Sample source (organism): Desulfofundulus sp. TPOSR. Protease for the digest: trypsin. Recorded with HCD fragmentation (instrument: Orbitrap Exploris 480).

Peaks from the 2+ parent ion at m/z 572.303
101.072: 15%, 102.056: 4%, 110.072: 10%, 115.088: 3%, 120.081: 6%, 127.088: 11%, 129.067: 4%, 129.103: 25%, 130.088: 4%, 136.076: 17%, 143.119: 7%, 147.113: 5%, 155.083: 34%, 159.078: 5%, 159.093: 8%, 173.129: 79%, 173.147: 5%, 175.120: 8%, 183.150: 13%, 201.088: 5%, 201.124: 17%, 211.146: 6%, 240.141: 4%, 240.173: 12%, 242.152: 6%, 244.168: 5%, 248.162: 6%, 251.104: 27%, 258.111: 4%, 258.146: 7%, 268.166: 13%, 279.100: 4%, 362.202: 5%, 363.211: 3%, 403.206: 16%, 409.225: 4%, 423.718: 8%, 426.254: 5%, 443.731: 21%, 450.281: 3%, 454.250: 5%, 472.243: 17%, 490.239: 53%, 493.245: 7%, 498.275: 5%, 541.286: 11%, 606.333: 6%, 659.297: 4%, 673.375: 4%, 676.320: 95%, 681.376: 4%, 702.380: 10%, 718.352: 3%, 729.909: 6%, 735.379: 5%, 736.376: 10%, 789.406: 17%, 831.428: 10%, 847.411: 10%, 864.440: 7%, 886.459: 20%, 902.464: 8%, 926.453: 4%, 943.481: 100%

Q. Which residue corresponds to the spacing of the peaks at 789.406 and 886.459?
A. gap=97.053; residue=proline (P); residue mass=97.053

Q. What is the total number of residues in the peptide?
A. It contains 11 residues.

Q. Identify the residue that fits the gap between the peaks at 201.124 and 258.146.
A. Delta = 57.022; match: glycine (G) (residue mass 57.021).

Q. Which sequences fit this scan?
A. TVGPIWSGGNR, almost certain, 99%

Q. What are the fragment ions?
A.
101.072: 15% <unknown>, 102.056: 4% <unknown>, 110.072: 10% <unknown>, 115.088: 3% <unknown>, 120.081: 6% <unknown>, 127.088: 11% <internal GP-28>, 129.067: 4% <unknown>, 129.103: 25% <unknown>, 130.088: 4% <unknown>, 136.076: 17% <unknown>, 143.119: 7% <unknown>, 147.113: 5% <unknown>, 155.083: 34% <internal GP>, 159.078: 5% <unknown>, 159.093: 8% <imm. W>, 173.129: 79% <a2>, 173.147: 5% <unknown>, 175.120: 8% <y1>, 183.150: 13% <internal PI-28>, 201.088: 5% <unknown>, 201.124: 17% <b2>, 211.146: 6% <internal PI>, 240.141: 4% <unknown>, 240.173: 12% <unknown>, 242.152: 6% <unknown>, 244.168: 5% <unknown>, 248.162: 6% <unknown>, 251.104: 27% <unknown>, 258.111: 4% <unknown>, 258.146: 7% <b3>, 268.166: 13% <internal GPI>, 279.100: 4% <unknown>, 362.202: 5% <unknown>, 363.211: 3% <unknown>, 403.206: 16% <y4>, 409.225: 4% <unknown>, 423.718: 8% <unknown>, 426.254: 5% <unknown>, 443.731: 21% <y8^2>, 450.281: 3% <unknown>, 454.250: 5% <internal GPIW>, 472.243: 17% <y9^2>, 490.239: 53% <y5>, 493.245: 7% <unknown>, 498.275: 5% <unknown>, 541.286: 11% <unknown>, 606.333: 6% <unknown>, 659.297: 4% <y6-17>, 673.375: 4% <unknown>, 676.320: 95% <y6>, 681.376: 4% <unknown>, 702.380: 10% <unknown>, 718.352: 3% <unknown>, 729.909: 6% <unknown>, 735.379: 5% <unknown>, 736.376: 10% <unknown>, 789.406: 17% <y7>, 831.428: 10% <unknown>, 847.411: 10% <unknown>, 864.440: 7% <unknown>, 886.459: 20% <y8>, 902.464: 8% <unknown>, 926.453: 4% <y9-17>, 943.481: 100% <y9>

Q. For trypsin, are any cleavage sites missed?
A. Count: 0.

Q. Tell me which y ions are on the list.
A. y1, y4, y5, y6, y7, y8 and y9.

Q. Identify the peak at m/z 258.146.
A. The ion at m/z 258.146 is b3, corresponding to the first 3 residues (TVG), charge 1+.